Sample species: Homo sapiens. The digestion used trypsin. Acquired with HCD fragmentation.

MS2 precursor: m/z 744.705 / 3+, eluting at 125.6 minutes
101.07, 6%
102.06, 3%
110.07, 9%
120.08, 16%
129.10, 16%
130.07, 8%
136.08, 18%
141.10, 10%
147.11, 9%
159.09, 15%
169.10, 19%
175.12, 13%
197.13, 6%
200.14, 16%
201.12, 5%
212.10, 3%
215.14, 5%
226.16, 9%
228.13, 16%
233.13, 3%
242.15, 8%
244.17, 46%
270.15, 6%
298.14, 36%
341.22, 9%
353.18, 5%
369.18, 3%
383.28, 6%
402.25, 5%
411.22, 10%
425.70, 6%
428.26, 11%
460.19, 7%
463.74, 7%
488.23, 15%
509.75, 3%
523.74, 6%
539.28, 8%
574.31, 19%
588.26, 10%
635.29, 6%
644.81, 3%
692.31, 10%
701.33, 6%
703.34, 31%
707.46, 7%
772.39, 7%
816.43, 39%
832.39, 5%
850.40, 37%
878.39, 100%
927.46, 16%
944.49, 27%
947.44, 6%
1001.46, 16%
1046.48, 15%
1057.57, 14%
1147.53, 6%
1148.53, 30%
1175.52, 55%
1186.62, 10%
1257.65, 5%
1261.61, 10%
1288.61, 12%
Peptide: NNRYSGWPAEIQIEGC[Carbamidomethyl]IPK, probability 99%
Modified residues: carbamidomethylation on C16
Theoretical neutral mass: 2231.0793 Da
Intensity explained: 73%
Protein match: Protein FAM3B (FAM3B, P58499)
Species: Homo sapiens
Measured neutral mass: 2231.093 Da
Order not fixed by the main ion series: N1-S5, G15-I17
Peak annotations: immonium Q 101.07 | immonium E 102.06 | y1-H2O 129.10 | immonium Y 136.08 | internal PA-CO 141.10 | y1 147.11 | immonium W 159.09 | internal PA 169.10 | y2-H2O 226.16 | internal IQ 242.15 | y2 244.17 | internal PAE 298.14 | internal PAEI 411.22 | internal IEGC[Carbamidomethyl] 460.19 | y8-H2O 2+ 463.74 | b8 2+ 488.23 | b9 2+ 523.74 | internal PAEIQ 539.28 | y5 574.31 | b10 2+ 588.26 | b5 635.29 | b11 2+ 644.81 | b6 692.31 | y6 703.34 | y7 816.43 | a7 850.40 | b7 878.39 | y8-NH3 927.46 | y8 944.49 | b9 1046.48 | y9 1057.57 | a10 1147.53 | b10 1175.52 | y10 1186.62 | y11 1257.65 | b11 1288.61
Looks chimeric with: RIIPGGIYNADLNDEWVQR (3+, m/z 743.72): y1 175.12 | b3 383.28 | y3 402.25 | b7 707.46 | y6 832.39